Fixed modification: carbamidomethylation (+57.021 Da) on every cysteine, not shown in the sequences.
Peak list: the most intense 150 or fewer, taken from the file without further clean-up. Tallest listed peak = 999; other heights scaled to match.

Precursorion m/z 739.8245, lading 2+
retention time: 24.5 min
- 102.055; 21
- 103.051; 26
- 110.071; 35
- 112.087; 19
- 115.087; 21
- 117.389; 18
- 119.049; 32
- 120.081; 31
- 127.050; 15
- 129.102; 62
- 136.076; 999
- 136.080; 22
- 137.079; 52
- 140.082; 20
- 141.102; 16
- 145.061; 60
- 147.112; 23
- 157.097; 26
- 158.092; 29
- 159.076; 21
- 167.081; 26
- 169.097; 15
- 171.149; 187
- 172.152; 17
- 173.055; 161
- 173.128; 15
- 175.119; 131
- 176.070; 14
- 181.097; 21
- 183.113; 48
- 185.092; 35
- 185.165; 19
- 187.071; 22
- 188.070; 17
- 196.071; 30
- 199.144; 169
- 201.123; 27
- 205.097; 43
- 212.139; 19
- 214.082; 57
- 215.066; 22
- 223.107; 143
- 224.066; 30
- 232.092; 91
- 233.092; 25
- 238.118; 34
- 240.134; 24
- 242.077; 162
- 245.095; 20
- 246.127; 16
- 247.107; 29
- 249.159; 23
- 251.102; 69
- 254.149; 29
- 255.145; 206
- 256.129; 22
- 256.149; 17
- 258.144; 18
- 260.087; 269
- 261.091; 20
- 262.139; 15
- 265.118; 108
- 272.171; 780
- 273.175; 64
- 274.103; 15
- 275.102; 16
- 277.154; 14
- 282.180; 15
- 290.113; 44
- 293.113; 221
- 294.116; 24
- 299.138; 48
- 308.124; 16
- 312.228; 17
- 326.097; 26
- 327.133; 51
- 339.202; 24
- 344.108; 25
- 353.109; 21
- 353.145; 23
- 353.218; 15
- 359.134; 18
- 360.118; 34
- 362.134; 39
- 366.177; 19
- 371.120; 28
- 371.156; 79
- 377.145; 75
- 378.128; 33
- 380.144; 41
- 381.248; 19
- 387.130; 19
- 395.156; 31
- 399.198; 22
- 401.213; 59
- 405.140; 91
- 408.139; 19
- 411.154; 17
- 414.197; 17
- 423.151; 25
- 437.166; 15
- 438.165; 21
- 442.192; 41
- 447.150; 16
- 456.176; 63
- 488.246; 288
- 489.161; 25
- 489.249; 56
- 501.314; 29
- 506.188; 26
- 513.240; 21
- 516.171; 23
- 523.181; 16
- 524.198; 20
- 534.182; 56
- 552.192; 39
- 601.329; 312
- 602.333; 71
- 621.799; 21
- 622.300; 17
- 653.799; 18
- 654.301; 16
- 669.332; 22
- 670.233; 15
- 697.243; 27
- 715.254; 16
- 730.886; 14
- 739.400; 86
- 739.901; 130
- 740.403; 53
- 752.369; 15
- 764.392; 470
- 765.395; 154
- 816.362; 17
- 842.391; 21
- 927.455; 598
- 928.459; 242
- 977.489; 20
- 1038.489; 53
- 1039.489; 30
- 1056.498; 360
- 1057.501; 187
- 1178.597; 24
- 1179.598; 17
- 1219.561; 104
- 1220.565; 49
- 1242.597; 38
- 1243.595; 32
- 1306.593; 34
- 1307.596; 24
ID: DGSYEYYISEPR, 0.99
Formula: C66H91N15O24
Theoretical neutral mass: 1477.6361 Da
Share of listed intensity explained: 74%
Bond coverage: 10 of 11
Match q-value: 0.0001
Protein: Putative d-4,5-unsaturated alpha-glucuronyl hydrolase (Cst_c09480, L7VN94)
Residues the ladder does not order: D1-G2
Identified fragments:
102.055: imm(E)
112.087: imm(R-NH3)
136.076: imm(Y)
137.079: imm(Y) M+1
145.061: a2
158.092: y1-NH3
173.055: b2
173.128: internal IS-CO
175.119: y1
183.113: internal IS-H2O
201.123: internal IS
223.107: internal SY-CO
232.092: a3
233.092: internal SY-H2O
242.077: b3-H2O
249.159: internal YI-CO
251.102: internal SY
255.145: y2-NH3
256.149: y2-NH3 M+1
260.087: b3
261.091: b3 M+1
265.118: internal YE-CO
272.171: y2
273.175: y2 M+1
275.102: internal YE-H2O
277.154: internal YI
290.113: internal GSY-H2O
293.113: internal YE
294.116: internal YE M+1
299.138: internal YY-CO
308.124: internal GSY
327.133: internal YY
362.134: internal SYE-H2O
380.144: internal SYE
395.156: a4
401.213: y3
405.140: b4-H2O
423.151: b4
437.166: internal GSYE
438.165: internal YEY-H2O
456.176: internal YEY
488.246: y4
489.249: y4 M+1
524.198: a5
534.182: b5-H2O
552.192: b5
601.329: y5
602.333: y5 M+1
653.799: y10^2
654.301: y10^2 M+1
697.243: b6-H2O
715.254: b6
764.392: y6
765.395: y6 M+1
927.455: y7
928.459: y7 M+1
1038.489: y8-H2O
1039.489: y8-H2O M+1
1056.498: y8
1057.501: y8 M+1
1219.561: y9
1220.565: y9 M+1
1306.593: y10
1307.596: y10 M+1

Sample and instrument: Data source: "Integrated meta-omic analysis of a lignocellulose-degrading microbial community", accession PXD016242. Conditions of this sample: organism: SEM1b microbial consortium (Ruminiclostridium thermocellum, Coprothermobacter proteolyticus, Methanothermobacter thermautotrophicus and others); material: cells from culture; medium: spruce cellulose medium; time: 13 h. Digestion: trypsin. For these measurements the instrument was Q Exactive and fragmentation was done by HCD.